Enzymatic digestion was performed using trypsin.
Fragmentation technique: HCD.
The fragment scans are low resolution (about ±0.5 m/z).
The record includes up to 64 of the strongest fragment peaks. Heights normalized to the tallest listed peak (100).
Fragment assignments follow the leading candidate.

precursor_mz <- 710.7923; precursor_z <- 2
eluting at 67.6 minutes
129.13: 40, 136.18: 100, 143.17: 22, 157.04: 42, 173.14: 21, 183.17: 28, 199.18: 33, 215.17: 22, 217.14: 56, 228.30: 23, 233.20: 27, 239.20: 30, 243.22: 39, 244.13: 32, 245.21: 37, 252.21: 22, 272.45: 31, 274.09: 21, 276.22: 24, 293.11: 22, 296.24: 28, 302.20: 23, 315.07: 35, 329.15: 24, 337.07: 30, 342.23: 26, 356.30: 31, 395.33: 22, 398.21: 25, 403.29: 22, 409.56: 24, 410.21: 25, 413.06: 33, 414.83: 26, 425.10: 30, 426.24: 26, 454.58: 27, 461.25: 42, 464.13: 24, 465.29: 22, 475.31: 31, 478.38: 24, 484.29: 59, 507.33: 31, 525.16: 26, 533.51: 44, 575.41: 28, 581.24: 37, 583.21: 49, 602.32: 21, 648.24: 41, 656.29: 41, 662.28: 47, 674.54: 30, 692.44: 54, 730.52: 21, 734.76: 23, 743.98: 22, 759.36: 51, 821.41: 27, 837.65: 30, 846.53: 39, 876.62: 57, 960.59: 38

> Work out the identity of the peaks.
{"533.51": "y4", "759.36": "y6", "846.53": "y7", "960.59": "y8", "183.17": "b2", "461.25": "b4", "575.41": "b5", "662.28": "y5 or b6", "136.18": "imm Y"}

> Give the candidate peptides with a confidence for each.
(pyro)-QADYNSPEGWDR [almost certain]